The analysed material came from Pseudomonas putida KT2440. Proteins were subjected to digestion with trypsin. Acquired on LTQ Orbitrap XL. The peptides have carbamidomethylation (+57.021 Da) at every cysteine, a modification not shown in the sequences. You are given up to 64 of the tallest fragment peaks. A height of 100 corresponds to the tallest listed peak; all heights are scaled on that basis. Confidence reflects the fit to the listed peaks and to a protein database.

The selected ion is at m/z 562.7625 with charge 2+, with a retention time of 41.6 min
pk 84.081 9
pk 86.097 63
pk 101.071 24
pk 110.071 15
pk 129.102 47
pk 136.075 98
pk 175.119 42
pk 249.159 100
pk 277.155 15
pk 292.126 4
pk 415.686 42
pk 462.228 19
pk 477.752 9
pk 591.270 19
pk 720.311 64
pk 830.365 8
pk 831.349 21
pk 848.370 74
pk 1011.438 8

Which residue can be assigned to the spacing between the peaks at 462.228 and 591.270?
Spacing 129.042 -> glutamate (E), residue mass 129.043.

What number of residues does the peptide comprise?
9 residues long.

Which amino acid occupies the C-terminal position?
It is arginine (R).

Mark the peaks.
y(1) = 175.12; y(4) = 462.23; y(5) = 591.27; y(6) = 720.31; y(7) = 848.37; y(8) = 1011.44; b(2) = 277.16; y(7)-H2O = 830.37; y(7)-NH3 = 831.35; y(7)-H2O²⁺ = 415.69; a(2) = 249.16; internal-YQ = 292.13; Imm-L/I = 86.10; Imm-Q = 101.07; Imm-Y = 136.08

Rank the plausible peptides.
LYQEESAER (confidence 0.99)